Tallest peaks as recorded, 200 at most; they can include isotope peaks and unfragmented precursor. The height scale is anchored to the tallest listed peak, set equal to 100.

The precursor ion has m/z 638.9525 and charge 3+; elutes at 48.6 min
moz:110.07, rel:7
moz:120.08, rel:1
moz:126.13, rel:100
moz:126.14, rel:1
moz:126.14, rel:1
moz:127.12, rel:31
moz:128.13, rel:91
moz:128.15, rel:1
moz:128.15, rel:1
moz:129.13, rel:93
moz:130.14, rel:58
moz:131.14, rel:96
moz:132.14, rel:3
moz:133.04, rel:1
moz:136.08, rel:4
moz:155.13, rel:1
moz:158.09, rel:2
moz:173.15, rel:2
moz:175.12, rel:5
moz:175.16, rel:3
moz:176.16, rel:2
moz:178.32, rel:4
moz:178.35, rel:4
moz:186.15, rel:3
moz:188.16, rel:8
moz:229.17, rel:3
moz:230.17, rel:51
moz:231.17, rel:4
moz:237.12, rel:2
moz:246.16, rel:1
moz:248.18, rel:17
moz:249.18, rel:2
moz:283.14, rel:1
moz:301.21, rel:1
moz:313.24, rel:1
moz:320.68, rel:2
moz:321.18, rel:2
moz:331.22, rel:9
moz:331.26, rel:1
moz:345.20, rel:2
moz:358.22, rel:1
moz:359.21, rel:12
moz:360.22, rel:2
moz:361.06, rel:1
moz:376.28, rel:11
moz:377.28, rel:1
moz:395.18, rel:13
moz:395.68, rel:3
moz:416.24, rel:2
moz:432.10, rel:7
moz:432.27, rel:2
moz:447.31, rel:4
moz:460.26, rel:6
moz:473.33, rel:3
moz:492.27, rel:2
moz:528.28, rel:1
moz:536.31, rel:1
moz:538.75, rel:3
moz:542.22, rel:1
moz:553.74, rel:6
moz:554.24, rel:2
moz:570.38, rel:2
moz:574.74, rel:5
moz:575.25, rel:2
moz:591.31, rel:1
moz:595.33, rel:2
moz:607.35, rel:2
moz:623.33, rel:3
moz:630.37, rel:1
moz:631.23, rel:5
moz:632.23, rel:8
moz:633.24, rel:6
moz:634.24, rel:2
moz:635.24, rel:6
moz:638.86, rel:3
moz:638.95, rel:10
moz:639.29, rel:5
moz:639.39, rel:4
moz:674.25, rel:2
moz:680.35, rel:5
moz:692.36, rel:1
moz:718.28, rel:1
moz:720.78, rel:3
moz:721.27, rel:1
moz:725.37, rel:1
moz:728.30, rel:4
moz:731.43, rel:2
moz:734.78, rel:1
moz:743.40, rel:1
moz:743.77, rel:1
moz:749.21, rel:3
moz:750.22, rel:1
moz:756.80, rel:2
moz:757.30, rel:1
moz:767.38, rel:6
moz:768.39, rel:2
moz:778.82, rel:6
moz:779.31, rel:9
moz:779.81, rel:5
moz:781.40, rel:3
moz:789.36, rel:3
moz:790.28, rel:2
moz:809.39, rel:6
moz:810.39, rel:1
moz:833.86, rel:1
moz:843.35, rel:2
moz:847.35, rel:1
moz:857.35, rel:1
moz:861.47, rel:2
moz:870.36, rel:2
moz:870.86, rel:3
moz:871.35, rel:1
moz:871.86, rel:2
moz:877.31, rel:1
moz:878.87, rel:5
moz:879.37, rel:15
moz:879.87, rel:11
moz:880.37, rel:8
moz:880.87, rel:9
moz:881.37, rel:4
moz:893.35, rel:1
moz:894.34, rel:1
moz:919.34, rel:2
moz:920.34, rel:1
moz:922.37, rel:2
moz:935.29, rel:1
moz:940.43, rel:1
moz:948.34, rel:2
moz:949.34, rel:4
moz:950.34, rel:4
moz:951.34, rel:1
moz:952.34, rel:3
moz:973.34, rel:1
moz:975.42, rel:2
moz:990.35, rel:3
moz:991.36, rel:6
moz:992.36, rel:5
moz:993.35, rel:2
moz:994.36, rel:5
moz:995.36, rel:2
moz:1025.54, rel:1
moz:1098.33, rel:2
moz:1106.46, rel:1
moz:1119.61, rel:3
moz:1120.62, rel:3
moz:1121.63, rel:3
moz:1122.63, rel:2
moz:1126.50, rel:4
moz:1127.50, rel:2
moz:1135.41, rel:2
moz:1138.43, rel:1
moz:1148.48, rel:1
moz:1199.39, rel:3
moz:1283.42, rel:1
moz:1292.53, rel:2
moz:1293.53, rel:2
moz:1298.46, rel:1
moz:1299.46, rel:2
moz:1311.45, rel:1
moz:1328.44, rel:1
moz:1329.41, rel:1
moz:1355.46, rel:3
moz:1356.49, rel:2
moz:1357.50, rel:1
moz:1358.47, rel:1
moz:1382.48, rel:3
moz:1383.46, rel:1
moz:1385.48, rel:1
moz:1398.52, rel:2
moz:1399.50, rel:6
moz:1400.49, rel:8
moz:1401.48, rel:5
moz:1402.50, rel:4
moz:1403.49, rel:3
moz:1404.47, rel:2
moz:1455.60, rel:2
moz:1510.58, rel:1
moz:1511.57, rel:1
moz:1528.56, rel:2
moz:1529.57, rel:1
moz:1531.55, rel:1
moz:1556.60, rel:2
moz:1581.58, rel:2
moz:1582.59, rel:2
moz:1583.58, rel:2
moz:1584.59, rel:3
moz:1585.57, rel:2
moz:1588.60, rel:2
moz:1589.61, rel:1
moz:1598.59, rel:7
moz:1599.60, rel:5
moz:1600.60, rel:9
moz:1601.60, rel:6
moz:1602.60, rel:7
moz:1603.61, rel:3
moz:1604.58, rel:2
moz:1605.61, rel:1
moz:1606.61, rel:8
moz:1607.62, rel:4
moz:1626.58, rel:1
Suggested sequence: [+229.1629]-ETYGEMADC[+57.0215]C[+57.0215]AK[+229.1629] + a sodium ion in place of a proton (+21.982 Da) (site open)
Certainty: 0.90
Close rivals: none
Ions assigned: reporter ion = 126.13, reporter ion = 127.12, reporter ion = 128.13, reporter ion = 129.13, reporter ion = 130.14, reporter ion = 131.14, reporter ion+i = 132.14, immonium C(cam) = 133.04, immonium Y = 136.08, whole tag = 230.17, whole tag+i = 231.17, a1 = 331.22, b1 = 359.21, b1+i = 360.22, y1 = 376.28, y1+i = 377.28, a2 = 432.27, y2 = 447.31, b2 = 460.26, y7^2 = 553.74, y7^2+i = 554.24, a3 = 595.33, y3 = 607.35, b3 = 623.33, prec^3 = 638.95, prec^3+i = 639.29, b4 = 680.35, y10^2 = 728.30, y4 = 767.38, y4+i = 768.39, y11^2 = 778.82, a5 = 781.40, b5 = 809.39, b5+i = 810.39, b6 = 940.43, y6 = 975.42, y7 = 1106.46, b8 = 1148.48, y9 = 1292.53, y9+i = 1293.53, y10 = 1455.60

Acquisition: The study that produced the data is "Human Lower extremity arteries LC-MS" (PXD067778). Sample species: Homo sapiens. Sample conditions: material: lower extremity artery. Proteolysis: trypsin. Fragmentation was carried out by HCD, with TripleTOF 5600 as the instrument.